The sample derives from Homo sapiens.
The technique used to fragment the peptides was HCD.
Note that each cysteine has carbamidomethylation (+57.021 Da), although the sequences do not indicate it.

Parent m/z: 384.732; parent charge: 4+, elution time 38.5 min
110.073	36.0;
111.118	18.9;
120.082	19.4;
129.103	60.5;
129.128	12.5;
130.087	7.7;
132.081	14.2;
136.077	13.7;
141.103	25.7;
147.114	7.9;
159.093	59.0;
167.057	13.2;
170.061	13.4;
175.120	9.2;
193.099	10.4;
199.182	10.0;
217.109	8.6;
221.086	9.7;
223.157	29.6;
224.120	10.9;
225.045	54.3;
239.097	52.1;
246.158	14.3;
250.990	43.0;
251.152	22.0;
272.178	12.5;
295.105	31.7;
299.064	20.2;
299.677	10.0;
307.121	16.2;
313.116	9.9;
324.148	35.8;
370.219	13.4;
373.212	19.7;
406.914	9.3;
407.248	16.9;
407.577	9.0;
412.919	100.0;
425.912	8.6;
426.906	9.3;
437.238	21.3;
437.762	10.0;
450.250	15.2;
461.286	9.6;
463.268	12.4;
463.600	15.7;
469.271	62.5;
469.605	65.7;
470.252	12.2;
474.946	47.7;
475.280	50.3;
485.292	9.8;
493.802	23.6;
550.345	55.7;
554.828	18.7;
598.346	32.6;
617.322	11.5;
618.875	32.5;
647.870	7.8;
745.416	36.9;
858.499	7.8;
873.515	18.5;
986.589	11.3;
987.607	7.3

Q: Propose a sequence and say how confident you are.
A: LWHIIKFHRASK (99%)

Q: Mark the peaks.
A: 147.11 y1, 461.29 y4, 598.35 y5, 299.68 y5^2, 745.42 y6, 373.21 y6^2, 873.52 y7, 986.59 y8, 493.80 y8^2, 550.35 y9^2, 618.88 y10^2, 412.92 y10^3, 474.95 y11^3, 437.24 b3, 129.10 y1-H2O, 130.09 y1-NH3, 485.29 y8-NH3^2, 272.18 a2, 110.07 H immonium, 120.08 F immonium, 159.09 W immonium, 475.28 y11^3 13C